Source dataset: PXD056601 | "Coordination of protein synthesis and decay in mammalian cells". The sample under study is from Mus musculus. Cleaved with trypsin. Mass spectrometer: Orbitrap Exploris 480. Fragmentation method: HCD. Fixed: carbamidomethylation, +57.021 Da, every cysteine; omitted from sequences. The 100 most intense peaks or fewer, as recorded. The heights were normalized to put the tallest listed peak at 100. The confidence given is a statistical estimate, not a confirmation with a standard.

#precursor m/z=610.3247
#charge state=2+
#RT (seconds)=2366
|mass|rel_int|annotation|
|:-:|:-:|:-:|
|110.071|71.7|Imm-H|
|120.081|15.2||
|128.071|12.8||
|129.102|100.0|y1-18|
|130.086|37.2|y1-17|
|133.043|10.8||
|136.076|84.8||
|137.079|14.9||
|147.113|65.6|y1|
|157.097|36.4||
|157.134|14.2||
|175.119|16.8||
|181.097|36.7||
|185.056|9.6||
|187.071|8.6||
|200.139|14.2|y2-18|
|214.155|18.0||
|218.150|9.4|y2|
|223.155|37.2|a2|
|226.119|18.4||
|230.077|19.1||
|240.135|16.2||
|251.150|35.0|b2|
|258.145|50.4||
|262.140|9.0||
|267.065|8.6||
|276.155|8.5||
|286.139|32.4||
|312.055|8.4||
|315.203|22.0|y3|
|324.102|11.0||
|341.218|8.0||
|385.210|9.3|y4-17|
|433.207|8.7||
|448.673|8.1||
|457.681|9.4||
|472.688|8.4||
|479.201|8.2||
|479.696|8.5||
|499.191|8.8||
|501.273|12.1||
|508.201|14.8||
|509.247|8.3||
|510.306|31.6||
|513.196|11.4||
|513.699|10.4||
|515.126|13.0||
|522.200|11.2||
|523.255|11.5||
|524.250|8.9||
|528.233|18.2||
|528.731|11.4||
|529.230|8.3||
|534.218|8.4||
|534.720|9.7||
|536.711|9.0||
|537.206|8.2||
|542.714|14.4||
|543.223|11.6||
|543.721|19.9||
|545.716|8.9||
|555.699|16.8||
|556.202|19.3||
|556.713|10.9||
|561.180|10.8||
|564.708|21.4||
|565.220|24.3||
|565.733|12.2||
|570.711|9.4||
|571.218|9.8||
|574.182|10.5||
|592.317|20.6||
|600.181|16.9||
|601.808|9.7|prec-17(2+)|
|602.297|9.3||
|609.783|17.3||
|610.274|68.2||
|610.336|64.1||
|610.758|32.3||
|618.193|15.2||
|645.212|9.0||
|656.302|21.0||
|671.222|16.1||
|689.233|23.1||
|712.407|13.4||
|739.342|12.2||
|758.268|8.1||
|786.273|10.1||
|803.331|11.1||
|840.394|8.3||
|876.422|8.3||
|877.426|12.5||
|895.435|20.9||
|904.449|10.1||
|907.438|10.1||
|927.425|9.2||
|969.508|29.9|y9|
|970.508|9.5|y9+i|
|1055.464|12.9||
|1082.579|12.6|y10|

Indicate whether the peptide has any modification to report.
No, none.

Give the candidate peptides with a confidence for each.
1. HLLETHSSPAK | 99%